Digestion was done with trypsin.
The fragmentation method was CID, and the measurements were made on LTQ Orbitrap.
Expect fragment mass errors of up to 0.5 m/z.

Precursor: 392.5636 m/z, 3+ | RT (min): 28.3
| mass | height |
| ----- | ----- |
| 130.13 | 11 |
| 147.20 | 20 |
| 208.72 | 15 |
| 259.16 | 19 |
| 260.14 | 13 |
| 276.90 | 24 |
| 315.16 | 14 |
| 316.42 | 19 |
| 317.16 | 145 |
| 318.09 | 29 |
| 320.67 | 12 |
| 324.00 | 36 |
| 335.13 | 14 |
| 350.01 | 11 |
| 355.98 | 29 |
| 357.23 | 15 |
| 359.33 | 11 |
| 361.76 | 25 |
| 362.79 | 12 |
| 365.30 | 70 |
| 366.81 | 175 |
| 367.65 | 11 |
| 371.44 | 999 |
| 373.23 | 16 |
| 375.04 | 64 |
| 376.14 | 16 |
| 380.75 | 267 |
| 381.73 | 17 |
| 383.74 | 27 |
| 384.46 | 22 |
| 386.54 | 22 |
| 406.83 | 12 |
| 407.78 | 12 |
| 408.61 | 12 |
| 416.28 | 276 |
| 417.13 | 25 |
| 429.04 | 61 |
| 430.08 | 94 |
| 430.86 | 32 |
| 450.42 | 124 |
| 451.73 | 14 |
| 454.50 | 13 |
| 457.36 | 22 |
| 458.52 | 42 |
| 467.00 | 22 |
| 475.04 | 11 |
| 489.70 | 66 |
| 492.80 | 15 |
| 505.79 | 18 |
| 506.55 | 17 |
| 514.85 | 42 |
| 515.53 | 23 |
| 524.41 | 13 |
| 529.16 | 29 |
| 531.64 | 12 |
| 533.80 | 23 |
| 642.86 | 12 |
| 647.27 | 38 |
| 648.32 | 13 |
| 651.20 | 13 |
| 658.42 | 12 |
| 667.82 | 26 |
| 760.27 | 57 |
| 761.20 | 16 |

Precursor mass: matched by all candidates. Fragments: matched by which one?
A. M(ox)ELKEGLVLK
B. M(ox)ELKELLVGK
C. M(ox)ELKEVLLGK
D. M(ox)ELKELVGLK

Answer: D

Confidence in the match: 0.99
Fragment ions: 147.20 is y1, 317.16 is y3, 416.28 is y4, 529.16 is y5, 450.42 is y8++, 514.85 is y9++, 276.90 is b2, 647.27 is b5, 324.00 is b5++, 760.27 is b6, 380.75 is b6++, 430.08 is b7++, 371.44 is b6-H2O++, 417.13 is y4 13C, 648.32 is b5 13C, 761.20 is b6 13C